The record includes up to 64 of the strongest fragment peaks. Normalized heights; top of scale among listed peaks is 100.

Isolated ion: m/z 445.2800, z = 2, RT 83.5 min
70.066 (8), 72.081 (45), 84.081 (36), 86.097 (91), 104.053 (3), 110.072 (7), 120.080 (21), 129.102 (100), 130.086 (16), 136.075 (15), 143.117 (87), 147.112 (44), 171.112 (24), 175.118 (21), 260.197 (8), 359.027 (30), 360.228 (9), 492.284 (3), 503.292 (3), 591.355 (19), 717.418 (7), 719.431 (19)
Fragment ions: 72.08: imm(V) | 84.08: imm(K-NH3) | 86.10: imm(L/I) | 104.05: imm(M) | 129.10: y1-H2O | 130.09: y1-NH3 | 143.12: a2 | 147.11: y1 | 171.11: b2 | 260.20: y2 | 360.23: y6 2+ | 492.28: y4 | 591.36: y5
Top candidate: GLKVTMLK
ID confidence: firm
Chemical formula: C40H76N10O10S; Theoretical neutral mass: 888.5467 Da; Error: -1.4 ppm; Explained intensity: 79%; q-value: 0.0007; Protein match: CTP synthase (pyrG, Q88MG1); Organism: Pseudomonas putida; Observed mass: 888.545 Da

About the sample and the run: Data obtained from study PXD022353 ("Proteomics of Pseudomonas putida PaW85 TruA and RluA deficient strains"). Organism(s): Pseudomonas putida KT2440. Cells grown in M9 glucose + casamino acids to mid-log (OD580 ~1.0); whole-cell proteome trypsin digested; label-free LC-MS/MS on Agilent 1200 nanoLC with LTQ Orbitrap XL; MaxQuant/Perseus quantification. Sample conditions: strain: PaW85 (KT2440 isogenic); material: whole cells; genotype: truA deletion; medium: M9 glucose + casamino acids; time: mid-log phase. The peptides come from proteins digested with trypsin. Recorded on LTQ Orbitrap XL.